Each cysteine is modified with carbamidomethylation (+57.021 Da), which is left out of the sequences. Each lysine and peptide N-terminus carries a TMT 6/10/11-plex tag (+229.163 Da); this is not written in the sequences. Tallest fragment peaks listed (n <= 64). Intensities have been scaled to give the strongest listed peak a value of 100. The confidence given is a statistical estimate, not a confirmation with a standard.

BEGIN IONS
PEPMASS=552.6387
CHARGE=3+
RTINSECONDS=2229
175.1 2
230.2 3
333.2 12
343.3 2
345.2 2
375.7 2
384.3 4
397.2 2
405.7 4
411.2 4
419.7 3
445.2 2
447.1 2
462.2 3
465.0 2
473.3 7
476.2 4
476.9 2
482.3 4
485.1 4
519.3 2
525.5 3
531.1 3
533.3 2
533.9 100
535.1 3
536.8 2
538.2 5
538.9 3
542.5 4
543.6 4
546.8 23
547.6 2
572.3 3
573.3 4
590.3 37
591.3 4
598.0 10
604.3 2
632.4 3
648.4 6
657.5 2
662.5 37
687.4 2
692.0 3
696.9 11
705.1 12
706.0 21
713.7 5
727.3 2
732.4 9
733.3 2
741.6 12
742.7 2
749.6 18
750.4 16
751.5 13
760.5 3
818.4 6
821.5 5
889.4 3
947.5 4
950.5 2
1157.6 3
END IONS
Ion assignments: y1 at 175.1, y3 at 333.2, b1 at 343.3, b5²⁺ at 384.3, b6²⁺ at 419.7, y4 at 462.2, b2-NH3 at 482.3, b8²⁺ at 533.9, precursor-H2O³⁺ at 546.8, y5-H2O at 572.3, y5-NH3 at 573.3, y5 at 590.3, y5 isotope at 591.3, b9²⁺ at 598.0, b10²⁺ at 662.5, b11-H2O²⁺ at 696.9, y6 at 705.1, b11²⁺ at 706.0, b12-H2O²⁺ at 732.4, b12²⁺ at 741.6, b5-H2O at 749.6, y7 at 818.4, y8 at 889.4, y11 at 1157.6
Possible peptides: {"IRPGNALDQESAR": 0.99}
Modifications: only the fixed ones | Formula: C66[13C]4H119N22[15N]O23 | Cleavages seen: 10 of 12 | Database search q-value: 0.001 | Source protein: Exosome complex exonuclease RRP44 (DIS3, Q9Y2L1) | Protein positions: 513-525 | Precursor neutral mass: 1654.894 Da | Specificity: one end was not made by the enzyme

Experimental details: Sample source (organism): Homo sapiens. Experimental condition: fraction: 18. The protein sample was treated with trypsin for digestion. Fragment spectra were generated by CID and measured on Orbitrap Fusion Lumos. The fragment scans are low resolution (about ±0.5 m/z).